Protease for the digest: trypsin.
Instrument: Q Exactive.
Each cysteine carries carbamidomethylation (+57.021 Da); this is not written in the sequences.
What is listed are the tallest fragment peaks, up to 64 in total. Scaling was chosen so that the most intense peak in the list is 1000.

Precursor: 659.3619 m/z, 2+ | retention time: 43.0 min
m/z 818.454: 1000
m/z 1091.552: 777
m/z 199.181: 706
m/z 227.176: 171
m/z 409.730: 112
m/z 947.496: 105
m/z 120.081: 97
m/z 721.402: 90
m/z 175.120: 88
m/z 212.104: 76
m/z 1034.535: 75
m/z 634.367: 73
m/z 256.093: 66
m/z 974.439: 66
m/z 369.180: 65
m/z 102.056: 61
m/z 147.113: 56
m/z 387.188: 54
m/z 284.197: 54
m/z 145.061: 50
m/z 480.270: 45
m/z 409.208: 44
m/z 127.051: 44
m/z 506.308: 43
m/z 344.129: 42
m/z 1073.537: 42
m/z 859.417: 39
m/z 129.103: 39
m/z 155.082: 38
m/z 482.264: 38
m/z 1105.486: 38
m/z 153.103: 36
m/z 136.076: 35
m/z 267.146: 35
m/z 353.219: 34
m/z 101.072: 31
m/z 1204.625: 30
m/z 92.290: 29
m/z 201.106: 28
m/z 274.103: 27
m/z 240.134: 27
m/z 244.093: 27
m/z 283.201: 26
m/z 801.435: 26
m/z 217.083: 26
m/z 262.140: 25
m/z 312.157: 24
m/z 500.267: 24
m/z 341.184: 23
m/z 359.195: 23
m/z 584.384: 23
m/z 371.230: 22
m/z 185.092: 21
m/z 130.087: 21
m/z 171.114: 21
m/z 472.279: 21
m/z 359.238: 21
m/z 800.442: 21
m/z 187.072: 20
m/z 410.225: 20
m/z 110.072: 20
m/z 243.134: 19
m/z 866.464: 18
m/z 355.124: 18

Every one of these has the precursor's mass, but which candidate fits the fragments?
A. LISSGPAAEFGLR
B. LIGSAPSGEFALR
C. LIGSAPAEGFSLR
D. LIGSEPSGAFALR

Answer: D
The number of matched b and y ions is 4 for A, 10 for B, 8 for C and 15 for D.

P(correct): 0.99
Annotation:
mz,ion
175.120,y(1) +R
359.238,y(3) +AL
506.308,y(4) +F
634.367,y(6) +GA
721.402,y(7) +S
818.454,y(8) +P
409.730,y(8)²⁺
947.496,y(9) +E
1034.535,y(10) +S
1091.552,y(11) +G
1204.625,y(12) +I
227.176,b(2) +LI
284.197,b(3) +G
371.230,b(4) +S
500.267,b(5) +E
800.442,y(8)-H2O
801.435,y(8)-NH3
1073.537,y(11)-H2O
353.219,b(4)-H2O
482.264,b(5)-H2O
199.181,a(2)
472.279,a(5)
127.051,internal GS-H2O
145.061,internal GS
171.114,internal IG
185.092,internal PS
217.083,internal SE
256.093,internal GSE-H2O
274.103,internal GSE
387.188,internal IGSE
102.056,Imm-E
120.081,Imm-F